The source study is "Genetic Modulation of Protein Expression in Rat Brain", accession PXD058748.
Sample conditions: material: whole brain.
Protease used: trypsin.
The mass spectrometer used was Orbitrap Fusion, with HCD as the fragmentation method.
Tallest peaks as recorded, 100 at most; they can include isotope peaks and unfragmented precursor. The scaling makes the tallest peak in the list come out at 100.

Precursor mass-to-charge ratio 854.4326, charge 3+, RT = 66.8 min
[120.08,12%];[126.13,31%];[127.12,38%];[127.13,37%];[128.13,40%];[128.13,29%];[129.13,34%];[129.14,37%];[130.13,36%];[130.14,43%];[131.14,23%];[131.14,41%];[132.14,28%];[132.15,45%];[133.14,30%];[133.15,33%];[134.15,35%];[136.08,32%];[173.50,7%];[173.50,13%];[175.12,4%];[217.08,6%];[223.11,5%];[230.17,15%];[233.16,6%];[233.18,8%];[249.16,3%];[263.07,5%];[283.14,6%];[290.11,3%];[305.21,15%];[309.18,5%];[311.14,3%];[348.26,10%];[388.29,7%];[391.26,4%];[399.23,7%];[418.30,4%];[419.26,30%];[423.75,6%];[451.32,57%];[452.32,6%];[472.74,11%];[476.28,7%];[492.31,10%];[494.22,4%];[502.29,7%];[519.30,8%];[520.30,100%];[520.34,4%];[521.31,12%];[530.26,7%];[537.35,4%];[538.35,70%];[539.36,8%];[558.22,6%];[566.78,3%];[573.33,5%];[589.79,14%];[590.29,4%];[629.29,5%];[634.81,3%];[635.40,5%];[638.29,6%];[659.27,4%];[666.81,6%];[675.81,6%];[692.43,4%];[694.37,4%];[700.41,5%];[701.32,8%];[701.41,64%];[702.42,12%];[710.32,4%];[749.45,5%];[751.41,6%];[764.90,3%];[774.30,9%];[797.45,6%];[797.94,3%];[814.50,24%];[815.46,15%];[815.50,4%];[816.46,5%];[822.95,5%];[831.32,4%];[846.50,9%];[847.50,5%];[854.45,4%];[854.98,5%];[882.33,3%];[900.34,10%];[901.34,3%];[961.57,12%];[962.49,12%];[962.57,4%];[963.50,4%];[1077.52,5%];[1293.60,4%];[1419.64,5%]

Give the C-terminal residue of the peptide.
K (lysine).

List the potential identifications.
(tmtpro)-NTPPTM(ox)DTDGSYFLYSK(tmtpro)
Posterior probability: 0.99
Also possible: none

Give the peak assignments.
b2: 520.30
y2: 538.35
y3: 701.41
y1: 451.32
tag reporter: 132.15
tag reporter: 130.14
tag reporter: 131.14
tag reporter: 128.13
tag reporter: 127.12
tag reporter: 127.13
tag reporter: 129.14
tag reporter: 130.13
tag reporter: 134.15
tag reporter: 129.13
tag reporter: 133.15
immonium Y: 136.08
tag reporter: 126.13
b1: 419.26
tag reporter: 133.14
tag reporter: 128.13
tag reporter: 132.14
y4: 814.50
tag reporter: 131.14
b5: 815.46
whole tag: 305.21
y5: 961.57
y3 iso1: 702.42
immonium F: 120.08
b2 iso1: 521.31
b6: 962.49
a2: 492.31
y2 iso1: 539.36
b2-H2O: 502.29
internal-PPTM(ox)D: 558.22
internal-YF-CO: 283.14
internal-DT: 217.08
y1 iso1: 452.32
b5-H2O: 797.45
internal-M(ox)D: 263.07
b11-H2O: 1419.64
b7: 1077.52
b5 iso1: 816.46
y2-H2O: 520.34
b6 iso1: 963.50
internal-PPTM(ox)DT: 659.27
y5 iso1: 962.57
y4 iso1: 815.50
b9: 1293.60
a1: 391.26
internal-YF: 311.14

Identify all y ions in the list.
y1, y2, y3, y4 and y5.

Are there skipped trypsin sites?
Count: 0.